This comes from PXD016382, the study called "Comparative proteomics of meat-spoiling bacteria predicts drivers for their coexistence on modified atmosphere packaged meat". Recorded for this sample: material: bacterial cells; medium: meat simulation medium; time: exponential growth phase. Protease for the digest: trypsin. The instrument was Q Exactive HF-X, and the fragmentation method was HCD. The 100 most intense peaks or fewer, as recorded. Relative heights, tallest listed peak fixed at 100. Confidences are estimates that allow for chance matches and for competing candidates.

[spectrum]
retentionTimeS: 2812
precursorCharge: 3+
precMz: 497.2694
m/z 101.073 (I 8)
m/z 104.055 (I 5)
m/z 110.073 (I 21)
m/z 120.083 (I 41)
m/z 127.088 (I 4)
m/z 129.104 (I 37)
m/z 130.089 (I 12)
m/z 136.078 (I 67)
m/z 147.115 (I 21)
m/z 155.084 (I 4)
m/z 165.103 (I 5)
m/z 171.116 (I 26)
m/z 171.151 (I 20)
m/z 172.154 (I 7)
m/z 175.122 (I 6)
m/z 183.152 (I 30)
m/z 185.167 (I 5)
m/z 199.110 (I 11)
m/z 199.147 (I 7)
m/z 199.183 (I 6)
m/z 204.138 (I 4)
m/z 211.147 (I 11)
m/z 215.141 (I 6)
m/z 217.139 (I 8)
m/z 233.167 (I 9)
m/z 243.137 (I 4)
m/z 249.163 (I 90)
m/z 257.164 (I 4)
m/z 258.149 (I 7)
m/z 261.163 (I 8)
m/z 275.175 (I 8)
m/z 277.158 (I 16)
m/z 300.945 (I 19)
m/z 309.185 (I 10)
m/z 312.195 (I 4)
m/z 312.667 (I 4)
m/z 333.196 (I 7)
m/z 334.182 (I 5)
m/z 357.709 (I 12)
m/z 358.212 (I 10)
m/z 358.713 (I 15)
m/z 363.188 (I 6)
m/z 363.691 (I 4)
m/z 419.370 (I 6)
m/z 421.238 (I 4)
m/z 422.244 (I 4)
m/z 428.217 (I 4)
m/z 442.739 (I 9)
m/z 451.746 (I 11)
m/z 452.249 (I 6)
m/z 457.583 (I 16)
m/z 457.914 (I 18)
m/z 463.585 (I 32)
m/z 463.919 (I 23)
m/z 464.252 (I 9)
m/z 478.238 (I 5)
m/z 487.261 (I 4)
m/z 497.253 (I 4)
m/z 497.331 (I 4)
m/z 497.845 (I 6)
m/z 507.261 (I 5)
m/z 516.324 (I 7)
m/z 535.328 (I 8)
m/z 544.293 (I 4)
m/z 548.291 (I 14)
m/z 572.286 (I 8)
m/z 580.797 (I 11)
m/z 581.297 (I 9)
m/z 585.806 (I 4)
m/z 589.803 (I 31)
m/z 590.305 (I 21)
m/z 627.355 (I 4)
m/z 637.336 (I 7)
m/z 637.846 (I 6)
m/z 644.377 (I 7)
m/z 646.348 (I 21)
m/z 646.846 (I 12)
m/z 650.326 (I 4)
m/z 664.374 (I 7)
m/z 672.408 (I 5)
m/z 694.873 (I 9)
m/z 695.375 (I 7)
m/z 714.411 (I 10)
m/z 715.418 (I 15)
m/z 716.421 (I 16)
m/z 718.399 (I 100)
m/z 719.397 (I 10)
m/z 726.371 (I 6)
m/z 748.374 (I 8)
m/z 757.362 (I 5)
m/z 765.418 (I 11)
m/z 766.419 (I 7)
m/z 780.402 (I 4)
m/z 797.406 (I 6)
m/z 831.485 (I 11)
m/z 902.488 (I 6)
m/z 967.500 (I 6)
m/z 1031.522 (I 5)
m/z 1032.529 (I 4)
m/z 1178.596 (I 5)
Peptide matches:
  TPIFEHTELFQK: high, 99%
PTMs: none; Theoretical neutral mass: 1488.7613 Da; Precursor error: +16.8 ppm; Intensity explained: 41%; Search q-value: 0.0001; From protein: Histidine--tRNA ligase (hisS, A0A1D2L7L8); Species: Brochothrix thermosphacta; Precursor neutral mass: 1488.786 Da; Stretches of unproven order: none
Identified fragments:
  101.073 imm Q
  110.073 imm H
  120.083 imm F
  129.104 y1-H2O
  130.089 y1-NH3
  147.115 y1
  171.116 a2
  199.110 b2
  257.164 y2-H2O
  258.149 y2-NH3
  275.175 y2
  312.195 b3
  363.188 b6 2+
  363.691 b6 2+ 13C
  422.244 y3
  442.739 y7-H2O 2+
  451.746 y7 2+
  452.249 y7 2+ 13C
  463.585 y11 3+
  463.919 y11 3+ 13C
  464.252 y11 3+ 13C2
  478.238 b8 2+
  487.261 internal-PIFE
  507.261 y8-H2O 2+
  535.328 y4
  580.797 y9-H2O 2+
  581.297 y9-H2O 2+ 13C
  589.803 y9 2+
  590.305 y9 2+ 13C
  637.336 y10-H2O 2+
  646.348 y10 2+
  646.846 y10 2+ 13C
  664.374 y5
  694.873 y11 2+
  695.375 y11 2+ 13C
  765.418 y6
  766.419 y6 13C
  902.488 y7
  1031.522 y8
  1032.529 y8 13C
  1178.596 y9